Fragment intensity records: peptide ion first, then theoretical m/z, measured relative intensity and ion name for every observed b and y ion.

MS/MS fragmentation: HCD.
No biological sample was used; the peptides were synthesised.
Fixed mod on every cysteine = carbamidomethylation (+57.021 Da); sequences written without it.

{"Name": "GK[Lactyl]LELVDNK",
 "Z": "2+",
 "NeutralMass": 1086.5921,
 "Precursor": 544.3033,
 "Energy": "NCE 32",
 "productMz": [147.113, 258.145, 261.156, 371.229, 376.183, 415.735, 475.251, 500.271, 515.793, 588.335, 613.356, 712.424, 717.378, 830.462],
 "h": [0.736, 1.000, 0.501, 0.201, 0.331, 0.005, 0.175, 0.079, 0.043, 0.223, 0.020, 0.002, 0.286, 0.695],
 "label": ["y1", "b2", "y2", "b3", "y3", "y7++", "y4", "b4", "y8++", "y5", "b5", "b6", "y6", "y7"]}

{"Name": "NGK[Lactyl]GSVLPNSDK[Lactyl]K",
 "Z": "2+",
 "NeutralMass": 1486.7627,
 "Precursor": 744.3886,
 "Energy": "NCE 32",
 "productMz": [147.113, 172.072, 347.229, 429.209, 462.256, 486.772, 530.288, 549.288, 558.798, 571.278, 658.856, 663.331, 687.367, 760.384, 873.468, 972.536, 1059.568, 1116.589, 1316.706],
 "h": [0.290, 0.018, 0.157, 0.068, 0.401, 0.025, 0.025, 0.088, 0.015, 0.025, 0.008, 0.074, 0.024, 1.000, 0.355, 0.122, 0.203, 0.530, 0.003],
 "label": ["y1", "b2", "y2", "b4", "y3", "y8++", "y9++", "y4", "y10++", "b11++", "y11++", "y5", "y12++", "y6", "y7", "y8", "y9", "y10", "y11"]}

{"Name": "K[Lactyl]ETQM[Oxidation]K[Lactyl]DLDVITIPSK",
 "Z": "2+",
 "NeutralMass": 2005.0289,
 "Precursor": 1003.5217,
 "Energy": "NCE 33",
 "productMz": [147.113, 234.145, 330.166, 331.198, 431.214, 444.282, 545.329, 625.284, 658.413, 757.482, 903.464, 906.424, 1021.451, 1100.620, 1249.562, 1348.630],
 "h": [0.186, 0.169, 0.150, 1.000, 0.096, 0.099, 0.088, 0.045, 0.080, 0.034, 0.180, 0.030, 0.045, 0.059, 0.120, 0.051],
 "label": ["y1", "y2", "b2", "y3", "b3", "y4", "y5", "b9++", "y6", "y7", "y15++", "b6", "b7", "y10", "b9", "b10"]}

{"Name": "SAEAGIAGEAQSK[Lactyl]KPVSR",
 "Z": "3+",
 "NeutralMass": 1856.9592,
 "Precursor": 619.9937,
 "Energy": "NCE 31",
 "productMz": [159.076, 175.119, 262.151, 288.119, 393.745, 416.178, 437.261, 458.272, 529.262, 536.809, 586.367, 629.841, 657.320, 665.360, 721.902, 750.412, 785.931, 786.483, 842.431, 850.452, 857.400, 873.515, 1001.574, 1072.611, 1201.654, 1258.675],
 "h": [0.736, 0.362, 0.050, 0.315, 0.044, 0.181, 0.017, 0.425, 0.072, 0.148, 0.115, 0.211, 0.044, 1.000, 0.285, 0.693, 0.346, 0.040, 0.011, 0.133, 0.007, 0.112, 0.055, 0.049, 0.015, 0.100],
 "label": ["b2", "y1", "y2", "b3", "y6++", "b5", "y7++", "y4", "b6", "y9++", "y5", "y11++", "b8", "y12++", "y13++", "y14++", "y15++", "y6", "b17++", "y16++", "b10", "y7", "y8", "y9", "y10", "y11"]}

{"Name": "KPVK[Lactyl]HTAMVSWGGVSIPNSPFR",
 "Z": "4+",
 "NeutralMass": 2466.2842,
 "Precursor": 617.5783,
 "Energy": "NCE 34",
 "productMz": [175.119, 359.188, 382.227, 417.745, 419.240, 483.265, 506.272, 525.340, 532.800, 576.316, 620.315, 662.398, 697.866, 717.368, 726.377, 775.911, 819.427, 830.452, 834.483, 917.484, 965.524, 1064.592, 1151.624, 1337.703],
 "h": [0.116, 0.194, 0.014, 0.037, 0.041, 0.062, 0.075, 0.014, 0.081, 0.086, 0.113, 0.017, 0.077, 1.000, 0.209, 0.037, 0.021, 0.035, 0.025, 0.101, 0.037, 0.090, 0.070, 0.017],
 "label": ["y1", "y6++", "b6++", "b7++", "y3", "b8++", "y4", "b4", "b9++", "b10++", "y5", "b5", "b12++", "y6", "b13++", "b14++", "b15++", "y7", "b7", "y8", "b8", "b9", "b10", "b11"]}

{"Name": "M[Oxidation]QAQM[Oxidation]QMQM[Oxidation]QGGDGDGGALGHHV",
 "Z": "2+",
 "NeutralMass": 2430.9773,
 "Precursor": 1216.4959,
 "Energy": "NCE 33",
 "productMz": [255.145, 276.101, 347.138, 392.204, 449.226, 475.197, 562.310, 747.390, 919.438, 1091.486, 1148.508, 1423.602],
 "h": [0.489, 0.735, 0.648, 0.259, 0.444, 0.345, 0.344, 1.000, 0.724, 0.217, 0.923, 0.250],
 "label": ["y2", "b2", "b3", "y3", "y4", "b4", "y5", "y8", "y10", "y12", "y13", "y15"]}

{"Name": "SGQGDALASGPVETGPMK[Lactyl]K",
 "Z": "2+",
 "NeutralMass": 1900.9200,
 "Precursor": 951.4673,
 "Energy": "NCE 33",
 "productMz": [147.113, 273.119, 347.229, 575.322, 632.344, 733.391, 862.434, 1058.555, 1115.577, 1202.609, 1273.646],
 "h": [1.000, 0.289, 0.181, 0.459, 0.563, 0.342, 0.310, 0.283, 0.282, 0.549, 0.292],
 "label": ["y1", "b3", "y2", "y4", "y5", "y6", "y7", "y9", "y10", "y11", "y12"]}

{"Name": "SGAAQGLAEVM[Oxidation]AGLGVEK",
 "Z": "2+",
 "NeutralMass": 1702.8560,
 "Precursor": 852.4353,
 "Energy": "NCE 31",
 "productMz": [145.061, 147.113, 216.098, 276.155, 287.135, 375.224, 415.194, 432.245, 460.250, 472.215, 545.329, 585.299, 602.351, 616.831, 645.342, 656.336, 673.388, 709.371, 785.379, 820.423, 884.447, 919.492, 1031.483, 1048.534, 1119.571, 1232.656, 1289.677, 1329.647, 1417.736, 1488.773, 1557.758, 1559.810],
 "h": [0.097, 0.271, 1.000, 0.172, 0.502, 0.115, 0.246, 0.293, 0.009, 0.211, 0.163, 0.051, 0.183, 0.028, 0.013, 0.044, 0.316, 0.041, 0.065, 0.349, 0.033, 0.236, 0.020, 0.559, 0.538, 0.127, 0.459, 0.026, 0.063, 0.015, 0.008, 0.008],
 "label": ["b2", "y1", "b3", "y2", "b4", "y3", "b5", "y4", "y9++", "b6", "y5", "b7", "y6", "y12++", "y13++", "b8", "y7", "y14++", "b9", "y8", "b10", "y9", "b11", "y10", "y11", "y12", "y13", "b15", "y14", "y15", "b17", "y16"]}

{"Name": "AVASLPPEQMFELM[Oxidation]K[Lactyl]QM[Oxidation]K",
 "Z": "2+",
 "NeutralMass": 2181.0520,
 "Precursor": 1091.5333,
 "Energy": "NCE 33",
 "productMz": [147.113, 171.113, 242.150, 329.182, 442.266, 1024.513, 1413.708],
 "h": [0.196, 0.111, 0.153, 0.341, 0.103, 1.000, 0.132],
 "label": ["y1", "b2", "b3", "b4", "b5", "b10", "b13"]}